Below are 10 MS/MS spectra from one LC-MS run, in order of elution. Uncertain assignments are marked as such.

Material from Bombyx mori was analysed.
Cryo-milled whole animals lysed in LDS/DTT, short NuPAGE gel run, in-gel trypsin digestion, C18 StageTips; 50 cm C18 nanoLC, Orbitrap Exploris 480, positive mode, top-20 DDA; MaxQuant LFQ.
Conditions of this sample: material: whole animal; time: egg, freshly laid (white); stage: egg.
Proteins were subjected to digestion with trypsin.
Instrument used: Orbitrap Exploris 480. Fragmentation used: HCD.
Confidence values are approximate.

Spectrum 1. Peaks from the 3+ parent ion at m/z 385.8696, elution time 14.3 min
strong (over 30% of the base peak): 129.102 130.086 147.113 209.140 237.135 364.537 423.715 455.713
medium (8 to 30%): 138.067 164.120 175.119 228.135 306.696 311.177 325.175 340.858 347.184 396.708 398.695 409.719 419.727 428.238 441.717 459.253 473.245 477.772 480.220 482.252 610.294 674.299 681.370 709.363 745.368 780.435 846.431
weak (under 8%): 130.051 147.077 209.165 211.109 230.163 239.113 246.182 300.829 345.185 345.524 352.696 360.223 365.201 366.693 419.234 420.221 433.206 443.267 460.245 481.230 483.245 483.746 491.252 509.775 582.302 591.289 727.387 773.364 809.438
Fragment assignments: 147.113 [y1] | 246.182 [y2] | 360.223 [y3] | 460.245 [y7^2+] | 509.775 [y8^2+] | 237.135 [b2] | 480.220 [b4] | 398.695 [b6^2+] | 455.713 [b7^2+] | 129.102 [y1-18] | 130.086 [y1-17] | 347.184 [b3-18] | 591.289 [b5-17] | 209.140 [a2]
Peptide candidates:
  HVQDKM[Carbamidomethyl]NVK | 0.35
  HVQDK[Carbamidomethyl]MNVK | 0.35
The site of the modification is ambiguous.

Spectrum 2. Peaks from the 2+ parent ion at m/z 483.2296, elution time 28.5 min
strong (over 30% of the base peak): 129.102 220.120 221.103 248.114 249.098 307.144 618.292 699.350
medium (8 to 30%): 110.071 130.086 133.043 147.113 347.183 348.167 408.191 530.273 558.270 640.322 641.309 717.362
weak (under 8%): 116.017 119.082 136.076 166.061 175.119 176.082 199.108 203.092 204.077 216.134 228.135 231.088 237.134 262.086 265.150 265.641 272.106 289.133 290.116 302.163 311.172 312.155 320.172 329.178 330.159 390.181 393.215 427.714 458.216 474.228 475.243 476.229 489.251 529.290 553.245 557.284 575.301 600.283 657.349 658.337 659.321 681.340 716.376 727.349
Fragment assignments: 147.113 [y1] | 307.144 [y2] | 408.191 [y3] | 558.270 [b4] | 659.321 [b5] | 330.159 [b5^2+] | 129.102 [y1-18] | 130.086 [y1-17] | 289.133 [y2-18] | 290.116 [y2-17] | 390.181 [y3-18] | 641.309 [b5-18] | 530.273 [a4] | 474.228 [precursor-18^2+] | 110.071 [imm H] | 133.043 [imm C(cam)] | 136.076 [imm Y]
Peptide candidates:
  KYHETC[Carbamidomethyl]K | 0.75

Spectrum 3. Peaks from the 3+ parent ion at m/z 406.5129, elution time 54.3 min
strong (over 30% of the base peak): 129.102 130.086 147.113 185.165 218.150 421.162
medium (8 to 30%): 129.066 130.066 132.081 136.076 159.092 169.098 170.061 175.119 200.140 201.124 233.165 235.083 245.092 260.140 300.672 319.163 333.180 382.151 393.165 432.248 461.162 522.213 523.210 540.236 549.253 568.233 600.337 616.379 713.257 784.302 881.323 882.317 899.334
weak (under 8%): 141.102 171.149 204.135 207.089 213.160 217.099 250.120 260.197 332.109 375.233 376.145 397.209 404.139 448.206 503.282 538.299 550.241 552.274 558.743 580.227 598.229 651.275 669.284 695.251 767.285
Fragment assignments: 147.113 [y1] | 218.150 [y2] | 333.180 [y3] | 448.206 [y4] | 549.253 [y5] | 558.743 [y9^2+] | 522.213 [b4] | 669.284 [b5] | 129.102 [y1-18] | 130.086 [y1-17] | 200.140 [y2-18] | 201.124 [y2-17] | 651.275 [b5-18] | 260.140 [a2] | 332.109 [int(TDD)] | 382.151 [int(D[Dehydrated]HF)] | 421.162 [int(WD[Dehydrated]H)] | 568.233 [int(WD[Dehydrated]HF)] | 159.092 [imm W]
Peptide candidates:
  TWD[Dehydrated]HFTDDAK | 0.80
  T[Dehydrated]WDHFTDDAK | 0.05
The site of the modification is ambiguous.

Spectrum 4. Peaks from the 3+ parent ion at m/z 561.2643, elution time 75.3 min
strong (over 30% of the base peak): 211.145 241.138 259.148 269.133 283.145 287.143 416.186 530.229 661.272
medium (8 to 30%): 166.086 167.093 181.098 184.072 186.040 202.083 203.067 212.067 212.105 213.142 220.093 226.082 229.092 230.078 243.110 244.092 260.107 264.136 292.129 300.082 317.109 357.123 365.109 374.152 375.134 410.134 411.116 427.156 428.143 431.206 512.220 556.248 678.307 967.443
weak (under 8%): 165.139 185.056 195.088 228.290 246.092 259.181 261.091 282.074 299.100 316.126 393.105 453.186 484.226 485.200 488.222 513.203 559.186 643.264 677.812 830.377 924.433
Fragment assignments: 166.086 [y1] | 431.206 [y4] | 488.222 [y5] | 830.377 [y8] | 967.443 [b7] | 484.226 [b7^2+] | 677.812 [y12-17^2+] | 283.145 [a2]
Peptide candidates:
  FYQYIHDQVGHGAF | 0.65

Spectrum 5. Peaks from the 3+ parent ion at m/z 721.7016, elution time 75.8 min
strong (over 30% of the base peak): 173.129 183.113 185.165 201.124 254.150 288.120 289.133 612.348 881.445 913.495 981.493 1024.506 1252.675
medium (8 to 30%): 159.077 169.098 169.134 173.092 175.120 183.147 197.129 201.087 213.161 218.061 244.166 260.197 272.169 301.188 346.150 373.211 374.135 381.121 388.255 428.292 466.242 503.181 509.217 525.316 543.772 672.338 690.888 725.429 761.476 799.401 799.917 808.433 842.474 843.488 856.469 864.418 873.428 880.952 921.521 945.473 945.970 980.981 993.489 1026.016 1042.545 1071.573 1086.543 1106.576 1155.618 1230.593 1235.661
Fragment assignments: 260.197 [y2] | 388.255 [y3] | 525.316 [y4] | 612.348 [y5] | 725.429 [y6] | 856.469 [y7] | 913.495 [y8] | 1042.545 [y9] | 1155.618 [y10] | 1252.675 [y11] | 690.888 [y12^2+] | 880.952 [y15^2+] | 945.473 [y16^2+] | 980.981 [y17^2+] | 1024.506 [y18^2+] | 201.124 [b2] | 1235.661 [y11-17] | 183.113 [b2-18] | 254.150 [b3-18] | 1230.593 [b11-18] | 173.129 [a2] | 244.166 [a3] | 159.077 [int(SA)] | 173.092 [int(AE-28)] | 201.087 [int(AE)] | 218.061 [int(GC[Carbamidomethyl])] | 288.120 [int(SAE)] | 289.133 [int(C[Carbamidomethyl]K)] | 381.121 [int(YGC[Carbamidomethyl])] | 466.242 [int(LSHQ)] | 509.217 [int(YGC[Carbamidomethyl]K)] | 945.970 [y16^2+ iso1]
Peptide candidates:
  ISAEYGC[Carbamidomethyl]KPIEGMLSHQLK via the M+2 peak | 0.99

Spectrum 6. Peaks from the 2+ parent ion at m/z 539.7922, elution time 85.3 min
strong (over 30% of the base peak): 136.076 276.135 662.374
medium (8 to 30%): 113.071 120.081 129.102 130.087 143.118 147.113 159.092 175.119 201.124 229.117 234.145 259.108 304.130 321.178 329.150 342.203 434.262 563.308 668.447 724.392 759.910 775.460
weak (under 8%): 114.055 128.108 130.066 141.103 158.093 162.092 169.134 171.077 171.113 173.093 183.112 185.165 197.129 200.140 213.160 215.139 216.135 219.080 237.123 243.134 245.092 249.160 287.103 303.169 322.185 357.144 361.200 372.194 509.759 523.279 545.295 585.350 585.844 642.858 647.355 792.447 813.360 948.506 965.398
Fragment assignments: 147.113 [y1] | 234.145 [y2] | 321.178 [y3] | 434.262 [y4] | 563.308 [y5] | 662.374 [y6] | 775.460 [y7] | 304.130 [b2] | 129.102 [y1-18] | 130.087 [y1-17] | 216.135 [y2-18] | 303.169 [y3-18] | 545.295 [y5-18] | 287.103 [b2-17] | 113.071 [a1] | 276.135 [a2] | 183.112 [int(IS-18)] | 185.165 [int(IV-28)] | 201.124 [int(IS)] | 213.160 [int(IV)] | 215.139 [int(EI-28)] | 229.117 [int(VE)] | 243.134 [int(EI)] | 342.203 [int(IVE)] | 136.076 [imm Y]
Peptide candidates:
  [Delta:H(2)C(2)]-NYIVEISSK | 0.85

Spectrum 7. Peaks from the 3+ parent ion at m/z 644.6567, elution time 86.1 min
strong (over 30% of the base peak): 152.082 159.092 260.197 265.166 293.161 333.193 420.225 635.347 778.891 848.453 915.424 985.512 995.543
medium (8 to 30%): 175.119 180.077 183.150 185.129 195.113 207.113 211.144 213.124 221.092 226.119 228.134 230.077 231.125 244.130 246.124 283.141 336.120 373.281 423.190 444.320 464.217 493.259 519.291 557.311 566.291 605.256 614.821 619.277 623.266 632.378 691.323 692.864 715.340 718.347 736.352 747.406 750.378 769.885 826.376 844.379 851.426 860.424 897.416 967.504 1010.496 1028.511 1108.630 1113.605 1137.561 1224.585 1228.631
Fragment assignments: 333.193 [y2] | 420.225 [y3] | 519.291 [y4] | 632.378 [y5] | 747.406 [y6] | 848.453 [y7] | 985.512 [y8] | 493.259 [y8^2+] | 1113.605 [y9] | 557.311 [y9^2+] | 1228.631 [y10] | 614.821 [y10^2+] | 692.864 [y12^2+] | 750.378 [y13^2+] | 778.891 [y14^2+] | 860.424 [y15^2+] | 213.124 [b2] | 605.256 [b6] | 967.504 [y8-18] | 769.885 [y14-18^2+] | 851.426 [y15-18^2+] | 195.113 [b2-18] | 185.129 [a2] | 230.077 [int(GDG)] | 336.120 [int(YGD)] | 159.092 [imm W]
Peptide candidates:
  [Formyl]-IAYGDGVDKHTDLVSWK | 0.75

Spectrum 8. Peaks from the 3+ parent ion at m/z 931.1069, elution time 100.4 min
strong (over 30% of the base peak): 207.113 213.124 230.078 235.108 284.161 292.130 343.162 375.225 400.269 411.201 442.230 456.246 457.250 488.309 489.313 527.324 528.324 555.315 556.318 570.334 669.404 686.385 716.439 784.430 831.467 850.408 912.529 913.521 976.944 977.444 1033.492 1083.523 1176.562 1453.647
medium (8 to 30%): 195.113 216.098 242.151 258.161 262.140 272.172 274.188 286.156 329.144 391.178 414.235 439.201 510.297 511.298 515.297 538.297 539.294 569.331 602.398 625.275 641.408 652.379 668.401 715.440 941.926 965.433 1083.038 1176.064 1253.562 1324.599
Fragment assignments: 272.172 [y2] | 400.269 [y3] | 515.297 [y4] | 850.408 [y7] | 965.433 [y8] | 1253.562 [y10] | 1324.599 [y11] | 1453.647 [y12] | 976.944 [y17^2+] | 1033.492 [y18^2+] | 1083.038 [y19^2+] | 1176.064 [y20^2+] | 235.108 [b2] | 292.130 [b3] | 439.201 [b4] | 625.275 [b5] | 207.113 [a2] | 411.201 [a4] | 343.162 [int(NVE)] | 391.178 [int(GFW)] | 977.444 [y17^2+ iso1] | 1176.562 [y20^2+ iso1]
Peptide candidates:
  SFGFWVLANTNVEAC[Carbamidomethyl]KDYGDDKPR via the M+2 peak | 0.99

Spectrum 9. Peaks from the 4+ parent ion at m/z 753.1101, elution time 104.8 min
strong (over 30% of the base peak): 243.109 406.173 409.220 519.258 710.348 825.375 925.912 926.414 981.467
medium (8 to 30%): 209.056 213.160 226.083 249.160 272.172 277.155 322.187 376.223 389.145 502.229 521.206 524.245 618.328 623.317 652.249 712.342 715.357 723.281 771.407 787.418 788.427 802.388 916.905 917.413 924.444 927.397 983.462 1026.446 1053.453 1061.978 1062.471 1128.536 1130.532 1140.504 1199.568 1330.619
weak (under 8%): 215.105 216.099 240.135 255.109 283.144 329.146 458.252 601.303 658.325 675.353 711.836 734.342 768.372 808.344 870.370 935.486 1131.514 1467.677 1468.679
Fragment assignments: 322.187 [y2] | 409.220 [y3] | 524.245 [y4] | 623.317 [y5] | 710.348 [y6] | 825.375 [y7] | 924.444 [y8] | 981.467 [y9] | 1128.536 [y10] | 1199.568 [y11] | 1330.619 [y12] | 1467.677 [y13] | 734.342 [y13^2+] | 925.912 [y17^2+] | 1061.978 [y20^2+] | 243.109 [b2] | 406.173 [b3] | 519.258 [b4] | 618.328 [b5] | 788.427 [b7] | 808.344 [y7-17] | 916.905 [y17-18^2+] | 1053.453 [y20-17^2+] | 226.083 [b2-17] | 389.145 [b3-17] | 502.229 [b4-17] | 601.303 [b5-17] | 771.407 [b7-17] | 213.160 [int(LV)] | 215.105 [int(VN[Deamidated])] | 216.099 [int(TN)] | 249.160 [int(YL-28)] | 277.155 [int(YL)] | 376.223 [int(YLV)] | 652.249 [int(PNGDHM)] | 926.414 [y17^2+ iso1] | 1062.471 [y20^2+ iso1] | 1468.679 [y13 iso1]
Peptide candidates:
  NQYLVLGVGTNPNGDHMAFGVN[Deamidated]SVDSFR | 0.99

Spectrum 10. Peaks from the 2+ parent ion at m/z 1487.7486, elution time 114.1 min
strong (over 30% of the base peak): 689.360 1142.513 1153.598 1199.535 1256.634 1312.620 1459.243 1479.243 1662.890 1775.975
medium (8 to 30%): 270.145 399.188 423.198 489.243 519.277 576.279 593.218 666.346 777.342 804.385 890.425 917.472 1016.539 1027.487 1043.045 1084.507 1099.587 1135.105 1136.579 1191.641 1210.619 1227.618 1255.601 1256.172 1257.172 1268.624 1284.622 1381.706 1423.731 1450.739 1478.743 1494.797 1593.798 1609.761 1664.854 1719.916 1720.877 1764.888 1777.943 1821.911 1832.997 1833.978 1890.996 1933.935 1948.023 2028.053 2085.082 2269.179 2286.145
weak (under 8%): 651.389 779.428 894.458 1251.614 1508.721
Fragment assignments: 489.243 [y4] | 576.279 [y5] | 689.360 [y6] | 804.385 [y7] | 917.472 [y8] | 1016.539 [y9] | 1153.598 [y10] | 1268.624 [y11] | 1381.706 [y12] | 1494.797 [y13] | 1662.890 [y15] | 1775.975 [y16] | 1890.996 [y17] | 2085.082 [y18] | 1043.045 [y18^2+] | 1099.587 [y19^2+] | 2269.179 [y20] | 1135.105 [y20^2+] | 1191.641 [y21^2+] | 1256.172 [y22^2+] | 593.218 [b5] | 777.342 [b7] | 890.425 [b8] | 1084.507 [b9] | 1199.535 [b10] | 1312.620 [b11] | 1593.798 [b14] | 1821.911 [b16] | 2286.145 [b20] | 1136.579 [y10-17] | 1251.614 [y11-17] | 1284.622 [a11] | 1478.743 [precursor-18^2+] | 1479.243 [precursor-17^2+] | 423.198 [int(LH[Carbamidomethyl]D)]
Peptide candidates:
  FSNDEIALH[Carbamidomethyl]DLPAIIDHVLDISGQER | 0.70
  FSNDEIALHD[Carbamidomethyl]LPAIIDHVLDISGQER | 0.05
The site of the modification is ambiguous.